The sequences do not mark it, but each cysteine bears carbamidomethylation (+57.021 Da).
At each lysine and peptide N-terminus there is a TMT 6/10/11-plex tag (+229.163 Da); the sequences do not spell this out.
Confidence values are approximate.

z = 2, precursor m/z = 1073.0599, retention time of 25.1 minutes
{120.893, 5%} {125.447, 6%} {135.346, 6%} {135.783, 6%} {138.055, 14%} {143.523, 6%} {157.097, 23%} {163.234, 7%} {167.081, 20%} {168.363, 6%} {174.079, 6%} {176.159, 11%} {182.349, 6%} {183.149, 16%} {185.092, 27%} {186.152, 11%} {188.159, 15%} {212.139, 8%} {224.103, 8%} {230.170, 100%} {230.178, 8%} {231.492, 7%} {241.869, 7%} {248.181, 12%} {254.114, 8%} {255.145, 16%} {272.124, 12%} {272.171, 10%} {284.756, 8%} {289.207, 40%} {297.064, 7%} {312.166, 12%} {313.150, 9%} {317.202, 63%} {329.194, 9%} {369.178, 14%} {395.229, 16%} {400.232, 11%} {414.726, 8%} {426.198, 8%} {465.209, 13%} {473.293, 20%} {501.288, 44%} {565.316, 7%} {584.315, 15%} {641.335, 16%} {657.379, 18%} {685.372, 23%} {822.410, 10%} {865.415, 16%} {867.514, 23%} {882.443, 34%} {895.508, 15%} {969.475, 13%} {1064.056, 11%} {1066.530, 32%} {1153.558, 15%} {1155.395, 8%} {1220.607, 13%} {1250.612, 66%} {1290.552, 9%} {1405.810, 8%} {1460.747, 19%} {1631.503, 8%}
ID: SPSPSPLPSPSPGSGPSAGPR, almost certain, 99%
Bonds covered: 13 of 20 | Precursor neutral mass: 2144.105 Da | Stretches of unproven order: P2-S3, P4-S5, P6-L7, P12-S14, P16-S17, P20-R21
Ion assignments: PS-CO internal at 157.097; PS-H2O internal at 167.081; PS internal at 185.092; intact tag at 230.170; SPS-H2O internal at 254.114; y2-NH3 at 255.145; SPS internal at 272.124; y2 at 272.171; a1 at 289.207; y3-NH3 at 312.166; GPSA internal at 313.150; b1 at 317.202; y3 at 329.194; PSPS internal at 369.178; PSPL internal at 395.229; y4 at 400.232; PSPGS internal at 426.198; a3 at 473.293; b3 at 501.288; y6 at 584.315; y7 at 641.335; a5 at 657.379; b5 at 685.372; y10-NH3 at 865.415; a7 at 867.514; y10 at 882.443; b7 at 895.508; y11 at 969.475; p-H2O 2+ at 1064.056; y12 at 1066.530; y13 at 1153.558; y14 at 1250.612; y16 at 1460.747

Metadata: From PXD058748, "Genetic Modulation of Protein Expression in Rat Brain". Sample origin: Rattus norvegicus. Sample conditions: material: whole brain. Proteins were proteolysed with trypsin. Acquisition: HCD on Orbitrap Fusion.